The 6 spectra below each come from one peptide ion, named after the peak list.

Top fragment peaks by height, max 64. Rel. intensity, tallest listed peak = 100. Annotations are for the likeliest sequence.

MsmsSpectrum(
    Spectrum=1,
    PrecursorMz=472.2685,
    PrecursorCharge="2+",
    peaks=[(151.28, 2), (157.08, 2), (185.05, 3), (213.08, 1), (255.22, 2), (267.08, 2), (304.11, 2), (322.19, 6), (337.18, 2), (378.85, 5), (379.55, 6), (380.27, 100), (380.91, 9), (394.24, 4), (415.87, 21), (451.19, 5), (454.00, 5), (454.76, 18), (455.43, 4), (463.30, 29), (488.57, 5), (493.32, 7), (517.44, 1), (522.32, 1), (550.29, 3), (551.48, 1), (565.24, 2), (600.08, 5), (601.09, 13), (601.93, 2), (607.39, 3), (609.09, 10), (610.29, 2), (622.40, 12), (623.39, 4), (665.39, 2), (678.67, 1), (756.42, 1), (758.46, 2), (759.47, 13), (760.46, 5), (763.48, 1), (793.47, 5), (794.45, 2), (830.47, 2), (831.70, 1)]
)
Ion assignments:
* 337.18 = y2 +WK[Label:2H(4)]
* 394.24 = y3 +G
* 493.32 = y4 +V
* 622.40 = y5 +E
* 759.47 = y6 +H
* 380.27 = y6^2
* 415.87 = y7^2 +A
* 185.05 = b2 +LA
* 322.19 = b3 +H
* 451.19 = b4 +E
* 550.29 = b5 +V
* 607.39 = b6 +G
* 793.47 = b7 +W
* 463.30 = parent-18^2
* 551.48 = b5+i
* 623.39 = y5+i
* 760.46 = y6+i
* 794.45 = b7+i
Plausible peptides:
  LAHEVGWK[Label:2H(4)]: 0.99
Modified residues: a SILAC label on K8 | Molecular formula: C44H62[2H]4N12O11 | Monoisotopic mass: 942.5225 Da | Bonds covered: 7 of 7 | Protein's organism: Homo sapiens | Residues whose order the peaks leave open: none

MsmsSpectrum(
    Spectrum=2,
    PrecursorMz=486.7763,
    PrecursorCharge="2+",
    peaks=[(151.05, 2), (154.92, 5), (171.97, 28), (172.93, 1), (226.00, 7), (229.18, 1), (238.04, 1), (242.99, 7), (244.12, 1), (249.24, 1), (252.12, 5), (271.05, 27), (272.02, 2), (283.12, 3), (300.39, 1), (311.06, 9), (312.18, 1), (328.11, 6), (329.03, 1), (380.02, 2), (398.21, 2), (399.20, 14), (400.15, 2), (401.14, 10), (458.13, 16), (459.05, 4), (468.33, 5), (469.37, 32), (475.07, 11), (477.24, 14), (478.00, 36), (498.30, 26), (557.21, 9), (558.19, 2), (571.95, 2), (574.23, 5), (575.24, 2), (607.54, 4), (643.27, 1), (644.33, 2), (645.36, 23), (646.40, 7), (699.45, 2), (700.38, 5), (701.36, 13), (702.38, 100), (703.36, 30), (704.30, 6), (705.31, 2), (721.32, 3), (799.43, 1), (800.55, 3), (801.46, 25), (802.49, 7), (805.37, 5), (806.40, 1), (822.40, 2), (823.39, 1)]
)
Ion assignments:
* 151.05 = y1 +K[Label:2H(4)]
* 252.12 = y2 +T
* 399.20 = y3 +F
* 498.30 = y4 +V
* 645.36 = y5 +F
* 702.38 = y6 +G
* 801.46 = y7 +V
* 401.14 = y7^2
* 171.97 = b2 +GN
* 271.05 = b3 +V
* 328.11 = b4 +G
* 475.07 = b5 +F
* 574.23 = b6 +V
* 721.32 = b7 +F
* 822.40 = b8 +T
* 154.92 = b2-17
* 311.06 = b4-17
* 557.21 = b6-17
* 805.37 = b8-17
* 458.13 = b5-17 or y8^2
* 478.00 = parent-18^2
* 400.15 = y3+i
* 558.19 = b6-17+i
* 575.24 = b6+i
* 646.40 = y5+i
* 703.36 = y6+i
* 802.49 = y7+i
* 806.40 = b8-17+i
* 823.39 = b8+i
Plausible peptides:
  GNVGFVFTK[Label:2H(4)]: 0.99
Modified residues: a SILAC label on K9 | Molecular formula: C46H65[2H]4N11O12 | Monoisotopic mass: 971.5378 Da | Bonds covered: 7 of 8 | Residues whose order the peaks leave open: G1-N2

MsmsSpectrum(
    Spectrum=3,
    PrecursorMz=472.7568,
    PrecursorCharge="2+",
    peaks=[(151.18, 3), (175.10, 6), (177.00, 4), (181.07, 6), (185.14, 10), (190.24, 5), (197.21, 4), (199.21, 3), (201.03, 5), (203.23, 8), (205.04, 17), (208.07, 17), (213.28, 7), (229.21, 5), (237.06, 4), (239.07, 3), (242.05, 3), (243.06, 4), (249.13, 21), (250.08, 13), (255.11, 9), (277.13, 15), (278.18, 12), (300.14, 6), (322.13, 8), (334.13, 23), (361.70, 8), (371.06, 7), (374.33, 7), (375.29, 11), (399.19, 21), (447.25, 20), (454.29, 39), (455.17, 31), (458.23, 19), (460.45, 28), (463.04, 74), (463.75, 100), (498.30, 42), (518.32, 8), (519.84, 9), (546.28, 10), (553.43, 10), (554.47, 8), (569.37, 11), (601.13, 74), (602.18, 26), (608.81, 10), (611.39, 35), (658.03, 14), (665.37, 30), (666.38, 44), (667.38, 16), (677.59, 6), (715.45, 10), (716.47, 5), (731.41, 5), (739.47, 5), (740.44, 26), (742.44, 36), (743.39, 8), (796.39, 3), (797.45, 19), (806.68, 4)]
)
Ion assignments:
* 151.18 = y1 +K[Label:2H(4)]
* 399.19 = y3 +M[Oxidation]T
* 498.30 = y4 +V
* 611.39 = y5 +L
* 740.44 = y6 +E
* 797.45 = y7 +G
* 205.04 = b2 +FG
* 334.13 = b3 +E
* 447.25 = b4 +L
* 546.28 = b5 +V
* 518.32 = a5
* 463.75 = parent-18^2
Plausible peptides:
  FGELVM[Oxidation]TK[Label:2H(4)]: 0.99
Modified residues: oxidation on M6 and a SILAC label on K8 | Molecular formula: C42H65[2H]4N9O13S | Monoisotopic mass: 943.4987 Da | Bonds covered: 6 of 7 | Protein's organism: Homo sapiens | Residues whose order the peaks leave open: M6-T7

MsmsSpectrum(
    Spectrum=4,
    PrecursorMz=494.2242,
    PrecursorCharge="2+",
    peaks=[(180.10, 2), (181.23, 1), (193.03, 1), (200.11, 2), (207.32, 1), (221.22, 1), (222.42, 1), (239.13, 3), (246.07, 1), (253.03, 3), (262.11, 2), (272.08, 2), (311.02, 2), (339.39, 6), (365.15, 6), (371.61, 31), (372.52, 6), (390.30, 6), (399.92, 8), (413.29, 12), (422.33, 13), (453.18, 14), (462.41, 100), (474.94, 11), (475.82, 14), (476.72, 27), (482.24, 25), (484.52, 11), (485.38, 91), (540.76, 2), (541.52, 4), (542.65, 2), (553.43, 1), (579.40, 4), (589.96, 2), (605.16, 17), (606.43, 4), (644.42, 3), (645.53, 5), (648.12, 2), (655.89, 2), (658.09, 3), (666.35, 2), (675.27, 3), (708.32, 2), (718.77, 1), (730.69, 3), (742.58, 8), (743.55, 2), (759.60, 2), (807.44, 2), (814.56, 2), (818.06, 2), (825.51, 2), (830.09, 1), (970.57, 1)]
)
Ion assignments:
* 605.16 = y4
* 742.58 = y5 +H
* 371.61 = y5^2
* 422.33 = y6^2 +T
* 644.42 = b6
* 413.29 = y6-18^2
* 365.15 = b4-18
* 485.38 = parent-18^2
* 743.55 = y5+i
Plausible peptides:
  SGTHNM[Oxidation]YR[Label:13C(6)]: 0.99
Modified residues: oxidation on M6 and a heavy SILAC label on R8 | Molecular formula: C33[13C]6H60N14O14S | Monoisotopic mass: 986.4335 Da | Bonds covered: 4 of 7 | Protein's organism: Homo sapiens | Residues whose order the peaks leave open: S1-G2, N5-M6, Y7-R8

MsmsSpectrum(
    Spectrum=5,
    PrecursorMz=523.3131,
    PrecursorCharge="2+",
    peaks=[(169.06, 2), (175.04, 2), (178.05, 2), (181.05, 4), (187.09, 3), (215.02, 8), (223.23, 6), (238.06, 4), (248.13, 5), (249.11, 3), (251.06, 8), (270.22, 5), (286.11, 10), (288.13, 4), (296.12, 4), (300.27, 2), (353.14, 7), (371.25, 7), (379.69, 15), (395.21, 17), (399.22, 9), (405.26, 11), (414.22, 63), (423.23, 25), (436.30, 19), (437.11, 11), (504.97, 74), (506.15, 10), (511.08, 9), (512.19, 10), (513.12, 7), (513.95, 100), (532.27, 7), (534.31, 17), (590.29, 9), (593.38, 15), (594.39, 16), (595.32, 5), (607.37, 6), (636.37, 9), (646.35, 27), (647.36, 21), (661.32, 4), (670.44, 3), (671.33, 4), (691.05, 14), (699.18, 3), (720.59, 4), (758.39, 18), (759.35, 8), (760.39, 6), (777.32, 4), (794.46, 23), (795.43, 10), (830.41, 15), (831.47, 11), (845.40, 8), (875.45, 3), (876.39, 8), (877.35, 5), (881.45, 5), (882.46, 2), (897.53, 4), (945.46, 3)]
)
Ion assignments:
* 248.13 = y2 +PK[Label:2H(4)]
* 534.31 = y5 +SAQ
* 647.36 = y6 +L
* 831.47 = y8 +AL
* 215.02 = b2 +VD
* 286.11 = b3 +A
* 399.22 = b4 +L
* 512.19 = b5 +L
* 670.44 = b7 +SA
* 187.09 = a2
* 371.25 = a4
* 513.95 = parent-18^2
Plausible peptides:
  VDALLSAQPK[Label:2H(4)]: 0.99
Modified residues: a SILAC label on K10 | Molecular formula: C46H76[2H]4N12O15 | Monoisotopic mass: 1044.6117 Da | Bonds covered: 6 of 9 | Protein's organism: Homo sapiens | Residues whose order the peaks leave open: V1-D2, S6-A7, P9-K10

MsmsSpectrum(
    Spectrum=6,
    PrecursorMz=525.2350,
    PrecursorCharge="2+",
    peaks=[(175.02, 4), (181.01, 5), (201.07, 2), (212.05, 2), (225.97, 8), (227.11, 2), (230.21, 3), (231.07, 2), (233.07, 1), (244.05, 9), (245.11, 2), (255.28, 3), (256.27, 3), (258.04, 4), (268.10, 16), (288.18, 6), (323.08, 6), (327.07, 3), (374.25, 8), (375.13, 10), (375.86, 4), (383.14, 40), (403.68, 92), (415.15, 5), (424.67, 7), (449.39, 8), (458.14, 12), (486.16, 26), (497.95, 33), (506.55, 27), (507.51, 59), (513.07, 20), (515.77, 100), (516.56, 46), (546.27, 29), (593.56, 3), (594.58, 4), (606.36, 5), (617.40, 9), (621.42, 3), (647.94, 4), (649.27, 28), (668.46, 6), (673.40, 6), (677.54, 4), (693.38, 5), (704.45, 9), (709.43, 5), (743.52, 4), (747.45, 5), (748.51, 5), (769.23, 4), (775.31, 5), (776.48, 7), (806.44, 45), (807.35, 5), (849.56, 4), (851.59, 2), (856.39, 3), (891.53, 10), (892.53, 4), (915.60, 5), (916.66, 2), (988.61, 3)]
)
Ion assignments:
* 181.01 = y1 +R[Label:13C(6)]
* 268.10 = y2 +S
* 383.14 = y3 +D
* 546.27 = y4 +Y
* 709.43 = y5 +Y
* 806.44 = y6 +P
* 403.68 = y6^2
* 244.05 = b2 +EN
* 225.97 = b2-18
* 323.08 = b3-18
* 486.16 = b4-18
* 649.27 = b5-18
* 515.77 = parent-18^2
* 807.35 = y6+i
Plausible peptides:
  ENPYYDSR[Label:13C(6)]: 0.99
Modified residues: a heavy SILAC label on R8 | Molecular formula: C39[13C]6H62N12O17 | Monoisotopic mass: 1048.4557 Da | Bonds covered: 6 of 7 | Protein's organism: Homo sapiens | Residues whose order the peaks leave open: E1-N2

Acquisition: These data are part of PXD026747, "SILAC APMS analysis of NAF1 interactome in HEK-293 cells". The sample originates from Homo sapiens. Sample conditions: strain: Flp-In T-REx 293; material: cells; time: 3 h induction. Cleaved with trypsin. Data acquired on LTQ Orbitrap Elite. Expect fragment mass errors of up to 0.5 m/z.